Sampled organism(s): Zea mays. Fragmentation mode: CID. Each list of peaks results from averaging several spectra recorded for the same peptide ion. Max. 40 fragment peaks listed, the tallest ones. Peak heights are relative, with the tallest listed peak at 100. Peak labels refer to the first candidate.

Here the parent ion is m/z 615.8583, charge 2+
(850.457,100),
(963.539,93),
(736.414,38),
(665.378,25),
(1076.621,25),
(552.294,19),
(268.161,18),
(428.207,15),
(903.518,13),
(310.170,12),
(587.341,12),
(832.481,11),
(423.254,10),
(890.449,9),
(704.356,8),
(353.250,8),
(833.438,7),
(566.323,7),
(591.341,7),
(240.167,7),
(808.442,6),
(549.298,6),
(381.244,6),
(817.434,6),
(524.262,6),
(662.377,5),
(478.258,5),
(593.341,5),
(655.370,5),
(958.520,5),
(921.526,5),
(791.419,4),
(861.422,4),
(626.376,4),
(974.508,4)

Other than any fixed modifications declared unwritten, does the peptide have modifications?
No, there is none to report.

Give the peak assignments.
240.167 [a3] | 268.161 [b3] | 310.170 [y2] | 353.250 [a4] | 381.244 [b4] | 423.254 [y3] | 428.207 [NALE internal] | 478.258 [b5-NH3] | 549.298 [b6-NH3] | 552.294 [y4] | 566.323 [b6] | 587.341 [y10++] | 662.377 [b7-NH3] | 665.378 [y5] | 736.414 [y6] | 791.419 [b8-NH3] | 808.442 [b8] | 833.438 [y7-NH3] | 850.457 [y7] | 903.518 [b9-H2O] | 921.526 [b9] | 963.539 [y8] | 1076.621 [y9]

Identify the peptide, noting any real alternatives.
GPILNALEIYK (confident, 99%)

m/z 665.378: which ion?
m/z: 665.378 | Ion: y5 | Description: the last 5 residues (LEIYK), charge 1+

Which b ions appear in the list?
b3, b4, b6, b8 and b9.